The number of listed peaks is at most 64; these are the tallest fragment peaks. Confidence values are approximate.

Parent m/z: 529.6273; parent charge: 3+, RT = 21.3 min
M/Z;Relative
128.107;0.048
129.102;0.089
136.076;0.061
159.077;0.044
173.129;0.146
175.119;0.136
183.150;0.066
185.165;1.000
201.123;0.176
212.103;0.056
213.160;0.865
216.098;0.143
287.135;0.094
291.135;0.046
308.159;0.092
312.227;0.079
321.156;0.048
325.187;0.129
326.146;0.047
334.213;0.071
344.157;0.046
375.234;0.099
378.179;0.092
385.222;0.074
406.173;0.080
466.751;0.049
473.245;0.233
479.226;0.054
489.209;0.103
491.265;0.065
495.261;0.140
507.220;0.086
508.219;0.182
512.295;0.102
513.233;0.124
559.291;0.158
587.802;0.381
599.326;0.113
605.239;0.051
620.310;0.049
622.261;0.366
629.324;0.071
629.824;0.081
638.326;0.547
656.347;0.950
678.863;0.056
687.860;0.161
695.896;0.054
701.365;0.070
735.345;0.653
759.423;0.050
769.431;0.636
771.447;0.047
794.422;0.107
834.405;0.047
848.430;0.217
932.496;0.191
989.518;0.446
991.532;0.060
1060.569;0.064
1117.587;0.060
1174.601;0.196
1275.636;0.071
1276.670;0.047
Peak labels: 175.119 y1, 375.234 y3, 512.295 y4, 599.326 y5, 656.347 y6, 769.431 y7, 385.222 y7++, 932.496 y8, 466.751 y8++, 989.518 y9, 495.261 y9++, 559.291 y11++, 1174.601 y12, 587.802 y12++, 1275.636 y13, 638.326 y13++, 687.860 y14++, 213.160 b2, 312.227 b3, 629.324 y13-H2O++, 185.165 a2, 159.077 internal TG, 173.129 internal VT-CO, 201.123 internal VT, 216.098 internal TGG, 287.135 internal TGGA, 326.146 internal SHT, 136.076 Imm-Y, 629.824 y13-H2O++ iso1
Sequence: VLVTGGAGYIGSHTVR [very strong, 99%]
Mods: none
Formula: C70H115N21O21
Theoretical neutral mass: 1585.8576 Da
Mass error: +1.5 ppm
Backbone bonds with an ion: 12 of 15
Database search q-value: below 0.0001
Order not fixed by the main ion series: V1-L2, G6-A7, T14-V15
Likely also present: NPILNSMDR (2+), giving 212.103 b2, 325.187 b3, 508.219 y4, 622.261 y5, 735.345 y6, 848.430 y7

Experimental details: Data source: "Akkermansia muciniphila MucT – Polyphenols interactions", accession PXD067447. Sample origin: Akkermansia muciniphila ATCC BAA-835. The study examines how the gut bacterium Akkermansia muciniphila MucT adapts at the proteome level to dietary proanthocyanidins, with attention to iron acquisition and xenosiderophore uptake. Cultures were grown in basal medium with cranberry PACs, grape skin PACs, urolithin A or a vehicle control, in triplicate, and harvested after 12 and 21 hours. Experimental condition: strain: MucT (ATCC BAA-835); material: cells; medium: basal medium; treatment: vehicle control; time: 12 h. The protease used was trypsin. Run on Orbitrap Exploris 480, fragmented with HCD.